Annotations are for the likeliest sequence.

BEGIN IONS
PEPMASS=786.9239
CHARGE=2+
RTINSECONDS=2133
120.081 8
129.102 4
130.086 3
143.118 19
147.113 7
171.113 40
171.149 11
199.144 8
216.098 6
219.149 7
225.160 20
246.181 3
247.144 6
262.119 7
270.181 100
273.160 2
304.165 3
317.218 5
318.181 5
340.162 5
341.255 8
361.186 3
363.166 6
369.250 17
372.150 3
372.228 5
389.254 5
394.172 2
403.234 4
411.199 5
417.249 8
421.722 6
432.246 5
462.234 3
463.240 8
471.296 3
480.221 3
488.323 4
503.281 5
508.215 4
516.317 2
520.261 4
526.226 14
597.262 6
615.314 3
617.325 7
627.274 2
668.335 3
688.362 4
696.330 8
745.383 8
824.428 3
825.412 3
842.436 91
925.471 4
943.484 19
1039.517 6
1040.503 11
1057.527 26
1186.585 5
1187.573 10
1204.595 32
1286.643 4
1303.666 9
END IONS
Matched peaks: y1 = 147.113, y2 = 246.181, y3 = 317.218, y4 = 432.246, y5 = 503.281, y6 = 617.325, y7 = 688.362, y8 = 745.383, y9 = 842.436, y9(2+) = 421.722, y10 = 943.484, y11 = 1057.527, y12 = 1204.595, y13 = 1303.666, b2 = 171.113, b3 = 270.181, b4 = 369.250, b5 = 516.317, y1-H2O = 129.102, y1-NH3 = 130.086, y9-NH3 = 825.412, y10-H2O = 925.471, y10-H2O(2+) = 463.240, y11-H2O = 1039.517, y11-NH3 = 1040.503, y11-H2O(2+) = 520.261, y12-H2O = 1186.585, y12-NH3 = 1187.573, y13-NH3 = 1286.643, a2 = 143.118, a4 = 341.255, a5 = 488.323, int. VV-CO = 171.149, int. VV = 199.144, int. NT = 216.098, int. VF-CO = 219.149, int. VF = 247.144, int. FN = 262.119, int. PGAN = 340.162, int. VFN = 361.186, int. FNT = 363.166, int. ANAN[Deamidated] = 372.150, int. PGANA = 411.199, int. VFNT = 462.234, int. PGANAN[Deamidated] = 526.226, imm. F = 120.081
Proposed sequence: GIVVFNTPGANAN[Deamidated]AVK (0.99)
Modifications: deamidation on N13 | Chemical formula: C70H113N19O22 | Bond coverage: 14 of 15 | From protein: D-3-phosphoglycerate dehydrogenase (Cthe_3035, A3DJV2) | Protein positions: 73-88 | Protein's organism: Acetivibrio thermocellus | Order not shown by the fragments: G1-I2

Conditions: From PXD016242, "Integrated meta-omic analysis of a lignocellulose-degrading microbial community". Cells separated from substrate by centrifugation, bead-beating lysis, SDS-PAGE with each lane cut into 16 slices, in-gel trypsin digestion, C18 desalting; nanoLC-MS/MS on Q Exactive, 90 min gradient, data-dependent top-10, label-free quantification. Experimental condition: organism: SEM1b microbial consortium (Ruminiclostridium thermocellum, Coprothermobacter proteolyticus, Methanothermobacter thermautotrophicus and others); material: cells from culture; medium: spruce cellulose medium; time: 23 h. Digestion: trypsin. MS2 spectra: HCD, acquired on Q Exactive.